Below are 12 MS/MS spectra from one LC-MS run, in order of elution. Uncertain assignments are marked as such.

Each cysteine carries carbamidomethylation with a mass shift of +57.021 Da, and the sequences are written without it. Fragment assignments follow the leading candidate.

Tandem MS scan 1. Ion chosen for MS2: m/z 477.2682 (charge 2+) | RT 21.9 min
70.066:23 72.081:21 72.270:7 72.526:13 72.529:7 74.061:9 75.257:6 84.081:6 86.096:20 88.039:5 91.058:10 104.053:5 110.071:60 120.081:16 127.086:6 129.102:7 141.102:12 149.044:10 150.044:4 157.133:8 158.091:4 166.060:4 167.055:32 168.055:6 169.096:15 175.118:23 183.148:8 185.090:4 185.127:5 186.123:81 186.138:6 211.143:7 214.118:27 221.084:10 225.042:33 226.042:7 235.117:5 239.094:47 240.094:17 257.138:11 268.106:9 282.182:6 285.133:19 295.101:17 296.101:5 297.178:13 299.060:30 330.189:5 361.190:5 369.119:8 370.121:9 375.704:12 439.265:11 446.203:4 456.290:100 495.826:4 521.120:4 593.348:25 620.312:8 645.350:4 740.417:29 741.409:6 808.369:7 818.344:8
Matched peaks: 70.066 (Imm-P) | 72.081 (Imm-V) | 86.096 (Imm-L/I) | 110.071 (Imm-H) | 120.081 (Imm-F) | 157.133 (internal IA-CO) | 158.091 (y1-NH3) | 175.118 (y1) | 183.148 (internal PI-CO) | 185.127 (internal IA) | 186.123 (a2) | 211.143 (internal PI) | 214.118 (b2) | 235.117 (internal HP) | 257.138 (internal FH-CO) | 282.182 (internal PIA) | 285.133 (internal FH) | 297.178 (y5^2) | 439.265 (y4-NH3) | 456.290 (y4) | 593.348 (y5) | 740.417 (y6)
Possible sequences:
  NVFHPIAR | very high

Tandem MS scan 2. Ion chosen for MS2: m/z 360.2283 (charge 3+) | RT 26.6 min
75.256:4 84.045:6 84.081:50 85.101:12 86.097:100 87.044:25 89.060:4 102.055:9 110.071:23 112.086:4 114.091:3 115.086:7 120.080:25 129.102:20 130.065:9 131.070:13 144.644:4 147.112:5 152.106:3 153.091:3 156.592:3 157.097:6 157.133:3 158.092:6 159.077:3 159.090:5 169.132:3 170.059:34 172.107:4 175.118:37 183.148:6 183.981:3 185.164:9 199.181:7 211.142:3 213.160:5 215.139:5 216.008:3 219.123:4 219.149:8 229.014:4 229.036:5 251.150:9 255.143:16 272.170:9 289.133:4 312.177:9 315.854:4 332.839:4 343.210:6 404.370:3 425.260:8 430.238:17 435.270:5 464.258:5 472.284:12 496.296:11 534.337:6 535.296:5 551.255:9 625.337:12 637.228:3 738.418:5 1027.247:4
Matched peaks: 84.045 (Imm-E-H2O) | 84.081 (Imm-K-NH3) | 86.097 (Imm-L/I) | 102.055 (Imm-E) | 110.071 (Imm-H) | 112.086 (Imm-R-NH3) | 156.592 (y2^2) | 158.092 (y1-NH3) | 175.118 (y1) | 211.142 (b2-NH3) | 312.177 (y2) | 425.260 (y3) | 496.296 (y4) | 625.337 (y5) | 738.418 (y6)
Possible sequences:
  KVLLEALHR | very high

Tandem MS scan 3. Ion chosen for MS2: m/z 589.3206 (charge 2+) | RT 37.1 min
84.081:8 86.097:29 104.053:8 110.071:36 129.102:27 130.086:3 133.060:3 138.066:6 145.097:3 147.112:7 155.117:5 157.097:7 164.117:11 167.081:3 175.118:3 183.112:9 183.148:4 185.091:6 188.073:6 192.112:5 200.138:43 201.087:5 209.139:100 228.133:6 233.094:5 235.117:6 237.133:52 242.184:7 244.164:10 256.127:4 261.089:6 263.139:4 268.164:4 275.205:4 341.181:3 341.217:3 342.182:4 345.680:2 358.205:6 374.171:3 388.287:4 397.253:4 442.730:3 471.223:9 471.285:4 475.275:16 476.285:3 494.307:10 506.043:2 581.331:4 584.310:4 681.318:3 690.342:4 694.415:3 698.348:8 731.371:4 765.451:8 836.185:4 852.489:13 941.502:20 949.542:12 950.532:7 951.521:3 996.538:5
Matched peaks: 84.081 (Imm-K-NH3) | 86.097 (Imm-L/I) | 104.053 (Imm-M) | 110.071 (Imm-H) | 129.102 (y1-H2O) | 130.086 (y1-NH3) | 147.112 (y1) | 200.138 (internal LN-CO) | 209.139 (a2) | 228.133 (internal LN) | 233.094 (internal ME-CO) | 237.133 (b2) | 244.164 (y2) | 261.089 (internal ME) | 341.181 (y3-NH3) | 342.182 (internal PLM) | 358.205 (y3) | 374.171 (internal LME) | 471.223 (internal PLME) | 471.285 (y4) | 584.310 (internal PLMEL) | 698.348 (internal PLMELN) | 731.371 (y6) | 941.502 (y8)
Possible sequences:
  HVPLMELNPK | very high

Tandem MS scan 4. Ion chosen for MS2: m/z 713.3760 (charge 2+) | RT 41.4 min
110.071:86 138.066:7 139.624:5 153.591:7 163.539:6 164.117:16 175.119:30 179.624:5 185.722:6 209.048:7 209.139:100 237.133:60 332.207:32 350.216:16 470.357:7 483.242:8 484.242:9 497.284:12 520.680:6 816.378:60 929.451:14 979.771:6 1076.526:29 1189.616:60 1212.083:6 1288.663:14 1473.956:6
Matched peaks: 110.071 (Imm-H) | 175.119 (y1) | 209.139 (a2) | 237.133 (b2) | 332.207 (b3-H2O) | 350.216 (b3) | 497.284 (b4) | 816.378 (y7) | 929.451 (y8) | 1076.526 (y9) | 1189.616 (y10) | 1288.663 (y11)
Possible sequences:
  HVLFIPANETER | high

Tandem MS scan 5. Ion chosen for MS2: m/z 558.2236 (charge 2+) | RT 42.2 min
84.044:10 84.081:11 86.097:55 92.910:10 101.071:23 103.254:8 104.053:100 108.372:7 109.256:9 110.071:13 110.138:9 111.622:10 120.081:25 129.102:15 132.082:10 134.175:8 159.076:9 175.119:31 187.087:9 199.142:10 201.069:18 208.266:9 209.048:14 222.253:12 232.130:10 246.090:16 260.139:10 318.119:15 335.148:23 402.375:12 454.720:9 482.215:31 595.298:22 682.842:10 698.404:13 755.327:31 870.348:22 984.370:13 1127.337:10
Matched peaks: 86.097 (Imm-L/I) | 104.053 (Imm-M) | 120.081 (Imm-F) | 175.119 (y1) | 246.090 (b2) | 318.119 (y2-NH3) | 335.148 (y2) | 482.215 (y3) | 595.298 (y4) | 755.327 (y5) | 870.348 (y6)
Possible sequences:
  MNDCIFCR | very high

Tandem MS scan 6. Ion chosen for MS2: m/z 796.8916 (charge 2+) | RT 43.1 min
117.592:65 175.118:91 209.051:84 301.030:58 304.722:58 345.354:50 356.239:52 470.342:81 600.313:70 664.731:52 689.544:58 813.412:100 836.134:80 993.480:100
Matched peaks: 175.118 (y1) | 600.313 (b6) | 813.412 (b9) | 993.480 (y9)
Possible sequences:
  LGGRTDAAAPFEMTR | low

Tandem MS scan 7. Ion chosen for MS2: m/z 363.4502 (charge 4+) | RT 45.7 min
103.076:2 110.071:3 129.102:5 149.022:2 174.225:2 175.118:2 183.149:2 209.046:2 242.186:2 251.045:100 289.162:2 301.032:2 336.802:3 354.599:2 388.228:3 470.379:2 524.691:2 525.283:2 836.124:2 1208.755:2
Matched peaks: 110.071 (Imm-H) | 175.118 (y1) | 242.186 (b2) | 289.162 (y2) | 388.228 (y3) | 525.283 (y4)
Possible sequences:
  LKIPLDDMHVNR | high

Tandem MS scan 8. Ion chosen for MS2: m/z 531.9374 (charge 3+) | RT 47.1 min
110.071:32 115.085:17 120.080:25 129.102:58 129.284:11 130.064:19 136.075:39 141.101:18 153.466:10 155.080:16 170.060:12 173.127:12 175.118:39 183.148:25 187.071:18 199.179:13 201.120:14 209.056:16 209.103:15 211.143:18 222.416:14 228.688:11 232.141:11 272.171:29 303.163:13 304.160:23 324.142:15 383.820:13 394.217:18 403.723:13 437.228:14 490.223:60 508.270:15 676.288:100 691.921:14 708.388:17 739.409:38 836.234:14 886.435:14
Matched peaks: 110.071 (Imm-H) | 175.118 (y1) | 183.148 (internal PL-CO) | 187.071 (internal GE) | 209.103 (internal HA) | 211.143 (internal PL) | 272.171 (a2) | 304.160 (y2) | 324.142 (internal WH) | 394.217 (b7-H2O^2) | 437.228 (b3) | 490.223 (y4) | 508.270 (b4) | 676.288 (y6) | 708.388 (b6) | 886.435 (y8)
Possible sequences:
  LWHAVTPLGEGEER | very high

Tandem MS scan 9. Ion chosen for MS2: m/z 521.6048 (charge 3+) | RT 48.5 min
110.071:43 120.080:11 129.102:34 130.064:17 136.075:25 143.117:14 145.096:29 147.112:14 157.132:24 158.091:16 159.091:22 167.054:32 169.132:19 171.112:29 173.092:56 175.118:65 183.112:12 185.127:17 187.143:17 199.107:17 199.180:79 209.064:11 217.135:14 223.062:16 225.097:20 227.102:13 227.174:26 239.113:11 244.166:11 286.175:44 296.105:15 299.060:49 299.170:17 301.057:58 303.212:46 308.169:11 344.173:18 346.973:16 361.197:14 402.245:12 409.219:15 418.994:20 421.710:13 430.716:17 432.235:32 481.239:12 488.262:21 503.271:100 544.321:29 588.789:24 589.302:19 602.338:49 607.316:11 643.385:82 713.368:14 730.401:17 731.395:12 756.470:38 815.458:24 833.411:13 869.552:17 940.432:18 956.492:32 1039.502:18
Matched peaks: 110.071 (Imm-H) | 158.091 (y1-NH3) | 159.091 (Imm-W) | 171.112 (a2) | 175.118 (y1) | 199.107 (b2) | 299.170 (internal QVA) | 308.169 (internal GIH) | 344.173 (y2-NH3) | 361.197 (y2) | 409.219 (internal GIHT) | 421.710 (y7-NH3^2) | 432.235 (y3) | 481.239 (b9^2) | 488.262 (b5-H2O) | 503.271 (y4) | 589.302 (b6-H2O) | 602.338 (y5) | 607.316 (b6) | 713.368 (y6-NH3) | 730.401 (y6) | 833.411 (b8) | 956.492 (y8)
Possible sequences:
  TPGIHTPEQVAAWR | very high

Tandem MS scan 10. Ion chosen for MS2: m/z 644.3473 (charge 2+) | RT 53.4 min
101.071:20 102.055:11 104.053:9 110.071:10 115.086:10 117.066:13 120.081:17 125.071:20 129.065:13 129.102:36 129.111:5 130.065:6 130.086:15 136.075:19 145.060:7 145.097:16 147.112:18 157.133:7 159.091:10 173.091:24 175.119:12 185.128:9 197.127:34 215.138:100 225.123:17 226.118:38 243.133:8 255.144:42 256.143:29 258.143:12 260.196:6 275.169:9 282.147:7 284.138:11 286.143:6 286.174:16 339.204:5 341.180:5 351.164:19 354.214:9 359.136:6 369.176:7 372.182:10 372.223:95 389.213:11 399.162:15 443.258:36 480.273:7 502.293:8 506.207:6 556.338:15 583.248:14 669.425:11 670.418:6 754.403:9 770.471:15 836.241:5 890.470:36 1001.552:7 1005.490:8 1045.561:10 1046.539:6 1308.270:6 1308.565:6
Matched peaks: 101.071 (Imm-Q) | 102.055 (a1) | 104.053 (Imm-M) | 129.102 (y1-H2O) | 130.086 (y1-NH3) | 147.112 (y1) | 215.138 (a2) | 225.123 (b2-H2O) | 243.133 (b2) | 258.143 (y2-NH3) | 275.169 (y2) | 282.147 (b3-H2O) | 354.214 (y3-H2O) | 369.176 (b4-H2O) | 372.223 (y3) | 443.258 (y4) | 556.338 (y5) | 669.425 (y6) | 770.471 (y7) | 1045.561 (y10)
Possible sequences:
  EIGSMTILAPQK | very high

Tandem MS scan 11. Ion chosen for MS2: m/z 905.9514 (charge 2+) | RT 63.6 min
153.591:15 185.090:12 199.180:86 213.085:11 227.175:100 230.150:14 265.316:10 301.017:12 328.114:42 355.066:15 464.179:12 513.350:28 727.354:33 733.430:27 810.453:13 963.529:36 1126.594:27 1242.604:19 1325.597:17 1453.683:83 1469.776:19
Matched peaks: 185.090 (internal PD-CO) | 199.180 (a2) | 213.085 (internal PD) | 227.175 (b2) | 328.114 (internal PDD) | 513.350 (y4) | 727.354 (y12^2) | 733.430 (y6) | 963.529 (y8) | 1126.594 (y9) | 1453.683 (y12)
Possible sequences:
  ILMPDDYTEGYPLRK | high

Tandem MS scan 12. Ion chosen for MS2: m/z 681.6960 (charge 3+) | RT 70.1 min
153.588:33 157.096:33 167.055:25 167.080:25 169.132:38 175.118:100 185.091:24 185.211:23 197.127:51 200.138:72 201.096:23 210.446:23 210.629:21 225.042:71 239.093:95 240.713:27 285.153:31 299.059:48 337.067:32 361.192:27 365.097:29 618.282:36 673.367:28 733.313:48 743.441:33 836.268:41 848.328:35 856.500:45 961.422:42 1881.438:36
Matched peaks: 175.118 (y1) | 618.282 (y5) | 733.313 (y6) | 848.328 (y7) | 856.500 (b9) | 961.422 (y8)
Possible sequences:
  IAAHGPPLVLIIDDQEADR | high

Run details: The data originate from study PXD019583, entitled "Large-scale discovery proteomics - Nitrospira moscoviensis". In terms of species, the sample is from Nitrospira moscoviensis. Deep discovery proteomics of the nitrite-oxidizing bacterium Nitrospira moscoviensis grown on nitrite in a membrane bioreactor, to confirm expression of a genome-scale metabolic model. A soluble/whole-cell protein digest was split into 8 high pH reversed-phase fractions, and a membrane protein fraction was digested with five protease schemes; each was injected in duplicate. Recorded for this sample: run type: fraction series; strain: M-1; genome: NZ_CP011801.1; material: cells; medium: NOB mineral salts medium with nitrite; setting: membrane bioreactor, steady state; extract: soluble protein fraction, high pH reversed-phase fractionated; fraction: high pH fraction 5. Cleavage enzyme: trypsin. Data were collected on Q Exactive.